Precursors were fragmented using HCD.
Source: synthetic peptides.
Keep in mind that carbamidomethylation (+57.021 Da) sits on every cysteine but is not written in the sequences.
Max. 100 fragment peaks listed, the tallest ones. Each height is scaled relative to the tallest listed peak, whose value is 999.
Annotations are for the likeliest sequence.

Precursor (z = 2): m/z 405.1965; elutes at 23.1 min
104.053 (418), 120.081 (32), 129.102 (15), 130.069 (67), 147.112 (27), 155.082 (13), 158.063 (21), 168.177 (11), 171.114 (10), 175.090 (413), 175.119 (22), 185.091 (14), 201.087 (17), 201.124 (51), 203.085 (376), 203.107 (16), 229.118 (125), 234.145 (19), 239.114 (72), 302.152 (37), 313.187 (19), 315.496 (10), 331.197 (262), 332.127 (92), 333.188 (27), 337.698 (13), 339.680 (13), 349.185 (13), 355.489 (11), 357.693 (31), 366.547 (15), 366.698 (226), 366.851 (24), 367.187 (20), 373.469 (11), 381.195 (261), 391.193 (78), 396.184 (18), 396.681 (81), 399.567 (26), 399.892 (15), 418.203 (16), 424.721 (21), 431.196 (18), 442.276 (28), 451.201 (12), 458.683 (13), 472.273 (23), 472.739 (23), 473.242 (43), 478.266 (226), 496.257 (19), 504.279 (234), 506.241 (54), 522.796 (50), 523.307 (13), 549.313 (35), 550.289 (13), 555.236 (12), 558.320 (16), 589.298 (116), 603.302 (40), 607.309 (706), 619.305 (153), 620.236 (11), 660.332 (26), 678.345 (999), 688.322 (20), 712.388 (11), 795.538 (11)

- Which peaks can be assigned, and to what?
  y1 +K	147.112
y2 +S	234.145
y3 +P	331.197
y4 +F	478.266
y5 +E	607.309
y6 +A	678.345
y6++	339.680
b2 +MA	203.085
b3 +E	332.127
y1-H2O	129.102
y3-H2O	313.187
y5-H2O	589.298
y6-H2O	660.332
a2	175.090
precursor-NH3++	396.681
int PS	185.091
int AE	201.087
immonium M	104.053
immonium F	120.081

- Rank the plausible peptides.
  MAEFPSK
How sure: very strong

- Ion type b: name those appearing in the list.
  b2 and b3.

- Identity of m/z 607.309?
  The peak at m/z 607.309 is y5: the last 5 residues (EFPSK), charge 1+.

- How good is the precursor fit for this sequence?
  The error is -0.6 ppm relative to the theoretical m/z of 405.1967.